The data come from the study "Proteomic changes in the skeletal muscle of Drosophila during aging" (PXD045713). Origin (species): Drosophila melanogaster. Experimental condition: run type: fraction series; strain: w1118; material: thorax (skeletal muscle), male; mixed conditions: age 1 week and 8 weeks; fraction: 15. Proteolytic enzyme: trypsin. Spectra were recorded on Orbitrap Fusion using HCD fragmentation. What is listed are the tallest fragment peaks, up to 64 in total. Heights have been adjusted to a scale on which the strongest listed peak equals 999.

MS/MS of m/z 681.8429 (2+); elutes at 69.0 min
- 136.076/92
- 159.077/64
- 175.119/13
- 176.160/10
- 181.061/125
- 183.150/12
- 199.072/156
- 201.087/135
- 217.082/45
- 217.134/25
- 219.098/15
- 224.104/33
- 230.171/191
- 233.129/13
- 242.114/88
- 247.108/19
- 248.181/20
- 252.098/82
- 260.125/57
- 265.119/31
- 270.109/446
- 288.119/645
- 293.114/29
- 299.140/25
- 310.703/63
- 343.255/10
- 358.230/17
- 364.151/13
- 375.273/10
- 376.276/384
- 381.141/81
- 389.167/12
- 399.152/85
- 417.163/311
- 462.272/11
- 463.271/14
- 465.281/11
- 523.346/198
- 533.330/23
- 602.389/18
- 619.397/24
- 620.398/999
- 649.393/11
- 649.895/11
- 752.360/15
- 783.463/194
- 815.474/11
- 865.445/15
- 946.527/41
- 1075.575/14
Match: [Acetyl]-SSAEYYPFK[TMT6plex] (confidence 99%)
Mods: acetylation on the N-terminus and a TMT 6/10/11-plex tag on K9
Chemical formula: C62[13C]4H92N11[15N]O19
Mass error: +0.5 ppm
Explained intensity: 84%
Cleavages seen: 7 of 8
What each peak is:
- 136.076/92 imm(Y)
- 159.077/64 internal-SA
- 175.119/13 none
- 176.160/10 none
- 181.061/125 none
- 183.150/12 none
- 199.072/156 b(2)-H2O+
- 201.087/135 internal-AE
- 217.082/45 b(2)+
- 217.134/25 none
- 219.098/15 none
- 224.104/33 none
- 230.171/191 tag ion
- 233.129/13 none
- 242.114/88 none
- 247.108/19 none
- 248.181/20 none
- 252.098/82 none
- 260.125/57 a(3)+
- 265.119/31 internal-EY-CO
- 270.109/446 b(3)-H2O+
- 288.119/645 b(3)+
- 293.114/29 internal-EY
- 299.140/25 none
- 310.703/63 none
- 343.255/10 none
- 358.230/17 none
- 364.151/13 internal-AEY
- 375.273/10 none
- 376.276/384 y(1)+
- 381.141/81 none
- 389.167/12 a(4)+
- 399.152/85 b(4)-H2O+
- 417.163/311 b(4)+
- 462.272/11 none
- 463.271/14 none
- 465.281/11 none
- 523.346/198 y(2)+
- 533.330/23 none
- 602.389/18 y(3)-H2O+
- 619.397/24 none
- 620.398/999 y(3)+
- 649.393/11 none
- 649.895/11 none
- 752.360/15 none
- 783.463/194 y(4)+
- 815.474/11 none
- 865.445/15 none
- 946.527/41 y(5)+
- 1075.575/14 y(6)+